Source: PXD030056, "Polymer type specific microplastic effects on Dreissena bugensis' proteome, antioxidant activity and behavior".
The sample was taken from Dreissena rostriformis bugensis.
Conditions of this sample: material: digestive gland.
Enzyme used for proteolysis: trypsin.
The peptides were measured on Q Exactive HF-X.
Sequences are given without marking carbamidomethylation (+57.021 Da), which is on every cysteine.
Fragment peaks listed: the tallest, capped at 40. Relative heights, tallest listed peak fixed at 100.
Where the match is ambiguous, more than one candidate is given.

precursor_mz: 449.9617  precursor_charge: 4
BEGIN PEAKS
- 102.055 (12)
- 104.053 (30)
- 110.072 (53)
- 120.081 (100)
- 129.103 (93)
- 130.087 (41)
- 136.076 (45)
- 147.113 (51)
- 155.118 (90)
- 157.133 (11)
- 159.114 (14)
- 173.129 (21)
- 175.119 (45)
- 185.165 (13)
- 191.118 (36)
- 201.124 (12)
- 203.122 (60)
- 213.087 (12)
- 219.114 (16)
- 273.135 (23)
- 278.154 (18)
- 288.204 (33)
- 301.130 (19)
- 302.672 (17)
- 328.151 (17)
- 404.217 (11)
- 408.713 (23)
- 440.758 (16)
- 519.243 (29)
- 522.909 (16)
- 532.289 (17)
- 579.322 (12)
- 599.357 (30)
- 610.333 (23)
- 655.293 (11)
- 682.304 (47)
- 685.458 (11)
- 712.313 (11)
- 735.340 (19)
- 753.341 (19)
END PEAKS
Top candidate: VMPDDKCEDKTSLMK
Confidence: 0.90
Formula: C73H125N19O27S3 | Calculated mass: 1795.8154 Da | Cleavages seen: 5 of 14 | Protein: Papilin (DPMN_086694, A0A9D4KST2) | Location: 172-186 | Residues the ladder does not order: V1-M2, D4-K10, T11-L13
Ion assignments: {"102.06": "Imm-E", "104.05": "Imm-M", "129.10": "y1-H2O+", "130.09": "y1-NH3+", "147.11": "y1+", "203.12": "a2+", "278.15": "y2+", "522.91": "y13+++", "579.32": "y5+", "735.34": "y12++"}